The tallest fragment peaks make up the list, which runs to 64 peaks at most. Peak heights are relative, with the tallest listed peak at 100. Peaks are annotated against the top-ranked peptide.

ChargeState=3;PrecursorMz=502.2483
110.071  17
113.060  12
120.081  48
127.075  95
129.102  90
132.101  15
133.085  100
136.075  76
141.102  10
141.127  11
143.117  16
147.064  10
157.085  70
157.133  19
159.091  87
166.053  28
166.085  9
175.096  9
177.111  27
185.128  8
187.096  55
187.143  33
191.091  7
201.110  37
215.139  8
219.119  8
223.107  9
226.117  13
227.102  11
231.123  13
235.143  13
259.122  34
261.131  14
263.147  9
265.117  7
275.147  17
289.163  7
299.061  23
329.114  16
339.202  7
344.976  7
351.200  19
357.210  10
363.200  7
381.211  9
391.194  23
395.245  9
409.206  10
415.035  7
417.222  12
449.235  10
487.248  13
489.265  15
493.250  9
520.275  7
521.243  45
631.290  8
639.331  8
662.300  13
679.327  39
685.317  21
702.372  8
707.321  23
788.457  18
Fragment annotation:
136.075 → imm Y
159.091 → imm W
166.053 → y1+
265.117 → y2-CH4SO+
329.114 → y2+
357.210 → int. LDK
391.194 → y6-NH3++
493.250 → a4+
520.275 → int. DKLY
521.243 → b4+
679.327 → a5+
685.317 → y5+
707.321 → b5+
Leading candidate: RYSNWLDKLYM[+15.9949] 99%
Modifications: oxidation on M11; Chemical formula: C69H101N17O19S; Calculated mass: 1503.7180 Da; Precursor mass error: +3.3 ppm; Backbone bonds with an ion: 5 of 10; From protein: ATP-dependent translocase ABCB1 (ABCB1, P08183); Protein's organism: Homo sapiens

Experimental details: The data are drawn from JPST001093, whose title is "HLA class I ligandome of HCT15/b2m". The specimen is from Homo sapiens. These are peptides measured without any protease digest. Mass spectrometer: Q Exactive.